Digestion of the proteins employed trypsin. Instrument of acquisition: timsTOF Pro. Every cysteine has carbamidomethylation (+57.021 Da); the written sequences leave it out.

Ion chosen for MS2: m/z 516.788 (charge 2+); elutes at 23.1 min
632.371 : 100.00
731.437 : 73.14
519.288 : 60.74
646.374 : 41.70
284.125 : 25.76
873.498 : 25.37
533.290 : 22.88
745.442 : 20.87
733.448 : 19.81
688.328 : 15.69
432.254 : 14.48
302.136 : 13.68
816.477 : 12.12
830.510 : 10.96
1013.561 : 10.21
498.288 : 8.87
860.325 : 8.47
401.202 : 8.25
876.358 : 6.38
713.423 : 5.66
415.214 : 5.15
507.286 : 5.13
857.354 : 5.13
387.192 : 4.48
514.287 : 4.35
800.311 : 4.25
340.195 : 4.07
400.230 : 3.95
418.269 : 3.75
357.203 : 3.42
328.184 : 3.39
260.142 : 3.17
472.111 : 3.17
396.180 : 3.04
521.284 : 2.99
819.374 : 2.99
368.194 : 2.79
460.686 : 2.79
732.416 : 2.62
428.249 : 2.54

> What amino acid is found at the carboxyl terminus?
Arginine, written R.

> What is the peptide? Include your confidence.
  DSVVLSGTVR: 0.99

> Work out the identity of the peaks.
- b3-18, 284.125
- b3, 302.136
- b4, 401.202
- y4, 432.254
- b5, 514.287
- y5, 519.288
- y6, 632.371
- y7-18, 713.423
- y7, 731.437
- y8, 830.510